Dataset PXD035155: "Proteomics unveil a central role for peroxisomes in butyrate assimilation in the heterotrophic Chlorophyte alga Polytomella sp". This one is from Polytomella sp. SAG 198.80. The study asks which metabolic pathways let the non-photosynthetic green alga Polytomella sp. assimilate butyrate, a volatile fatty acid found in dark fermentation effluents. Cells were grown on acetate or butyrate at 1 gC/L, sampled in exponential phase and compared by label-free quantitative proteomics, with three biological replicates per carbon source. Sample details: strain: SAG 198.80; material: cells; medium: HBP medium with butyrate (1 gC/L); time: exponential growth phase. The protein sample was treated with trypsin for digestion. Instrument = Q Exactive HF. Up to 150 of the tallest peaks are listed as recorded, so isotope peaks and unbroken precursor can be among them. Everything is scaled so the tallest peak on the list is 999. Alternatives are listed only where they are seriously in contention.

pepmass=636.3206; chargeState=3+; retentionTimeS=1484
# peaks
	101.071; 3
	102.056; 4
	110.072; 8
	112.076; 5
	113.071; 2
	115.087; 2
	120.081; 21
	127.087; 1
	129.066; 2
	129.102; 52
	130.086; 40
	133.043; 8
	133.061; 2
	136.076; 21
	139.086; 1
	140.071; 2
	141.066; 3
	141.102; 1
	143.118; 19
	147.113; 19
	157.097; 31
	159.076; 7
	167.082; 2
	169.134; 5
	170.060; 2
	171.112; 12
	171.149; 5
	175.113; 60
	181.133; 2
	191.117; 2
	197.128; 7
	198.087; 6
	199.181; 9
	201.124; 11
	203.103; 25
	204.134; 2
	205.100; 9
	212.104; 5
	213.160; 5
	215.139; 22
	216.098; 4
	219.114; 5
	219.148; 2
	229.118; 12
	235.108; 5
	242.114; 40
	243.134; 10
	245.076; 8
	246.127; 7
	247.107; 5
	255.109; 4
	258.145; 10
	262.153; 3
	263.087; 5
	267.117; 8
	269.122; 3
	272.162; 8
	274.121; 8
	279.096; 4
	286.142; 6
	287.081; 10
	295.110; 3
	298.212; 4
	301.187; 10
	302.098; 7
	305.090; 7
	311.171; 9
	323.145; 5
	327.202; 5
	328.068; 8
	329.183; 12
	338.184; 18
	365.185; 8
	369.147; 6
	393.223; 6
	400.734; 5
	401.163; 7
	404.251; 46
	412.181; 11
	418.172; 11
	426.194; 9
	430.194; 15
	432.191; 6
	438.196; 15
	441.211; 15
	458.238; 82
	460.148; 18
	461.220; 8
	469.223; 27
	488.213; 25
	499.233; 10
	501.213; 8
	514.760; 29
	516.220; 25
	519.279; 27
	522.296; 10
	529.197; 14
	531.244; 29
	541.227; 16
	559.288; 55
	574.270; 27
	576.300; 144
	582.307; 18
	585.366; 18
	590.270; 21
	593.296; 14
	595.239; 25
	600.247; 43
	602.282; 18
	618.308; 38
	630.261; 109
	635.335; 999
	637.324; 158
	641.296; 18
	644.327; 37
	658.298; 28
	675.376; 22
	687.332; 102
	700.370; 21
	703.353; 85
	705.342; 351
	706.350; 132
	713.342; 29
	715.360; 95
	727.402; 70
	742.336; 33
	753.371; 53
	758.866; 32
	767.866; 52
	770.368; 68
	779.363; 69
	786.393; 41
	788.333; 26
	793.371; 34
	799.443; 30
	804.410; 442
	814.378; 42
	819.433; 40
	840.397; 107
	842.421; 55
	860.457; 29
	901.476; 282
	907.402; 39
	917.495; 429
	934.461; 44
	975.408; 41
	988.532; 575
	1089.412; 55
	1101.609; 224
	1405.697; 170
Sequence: TTGLEGSC[+57.0215]LALVEGDKEK
Probability correct: 99%
Modified residues: carbamidomethylation on C8; Chemical formula: C79H135N21O31S; Matched intensity: 46%; Cleavages seen: 11 of 17; Source protein: CBM20 domain-containing protein (PPAR00522_LOCUS4913, A0A7S0YC84); Protein positions: 243-260; Neutral mass: 1905.940 Da
Matched peaks: E immonium (102.056), y1-18 (129.102), y1-17 (130.086), C(cam) immonium (133.043), internal TG-18 (141.066), internal GL-28 (143.118), y1 (147.113), internal TG (159.076), internal GL (171.112), internal VE-28 (201.124), b2 (203.103), internal LV (213.160), internal LE-28 (215.139), internal VE (229.118), b3-18 (242.114), internal LE (243.134), internal C[+57.0215]L-28 (246.127), y2-18 (258.145), internal TGL (272.162), internal C[+57.0215]L (274.121), internal VEG (286.142), internal GSC[+57.0215]-18 (287.081), internal LAL (298.212), internal EGD (302.098), internal GSC[+57.0215] (305.090), y3 (404.251), internal GSC[+57.0215]L (418.172), internal EGDK (430.194), internal SC[+57.0215]LA (432.191), y4 (519.279), y5 (576.300), y6-18 (687.332), y13(2+) (703.353), y6 (705.342), y6 isotope (706.350), y14-18(2+) (758.866), y7-18 (786.393), y7 (804.410), y8 (917.495), y9 (988.532), y10 (1101.609), y13 (1405.697)